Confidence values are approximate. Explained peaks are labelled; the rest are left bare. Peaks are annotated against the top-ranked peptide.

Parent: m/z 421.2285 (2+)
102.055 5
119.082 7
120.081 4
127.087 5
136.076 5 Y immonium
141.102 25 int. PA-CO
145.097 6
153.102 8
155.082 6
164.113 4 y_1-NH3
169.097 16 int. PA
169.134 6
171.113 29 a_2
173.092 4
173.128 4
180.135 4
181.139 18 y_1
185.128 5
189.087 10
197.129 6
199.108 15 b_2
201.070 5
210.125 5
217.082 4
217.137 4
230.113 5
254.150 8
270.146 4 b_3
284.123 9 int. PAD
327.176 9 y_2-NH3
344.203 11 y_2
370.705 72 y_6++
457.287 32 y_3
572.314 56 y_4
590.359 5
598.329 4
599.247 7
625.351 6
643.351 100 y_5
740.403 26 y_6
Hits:
  TPADIYR[Label:13C(6)]	99%
Mods: a heavy SILAC label on R7
Theoretical neutral mass: 840.4437 Da
Mass error: -1.5 ppm
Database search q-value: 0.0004
From protein: Unconventional prefoldin RPB5 interactor 1 (URI1, O94763)
Protein's organism: Homo sapiens
Order not fixed by the main ion series: none

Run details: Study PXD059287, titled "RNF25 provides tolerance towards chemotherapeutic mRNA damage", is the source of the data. Species: Homo sapiens. Recorded for this sample: strain: HAP1; material: cells; dose: 5 µM; time: 4 hours; extract: diGly (ubiquitin remnant) peptide enrichment. The proteins were cleaved with trypsin. Spectra were acquired by HCD fragmentation; the instrument was Q Exactive Plus.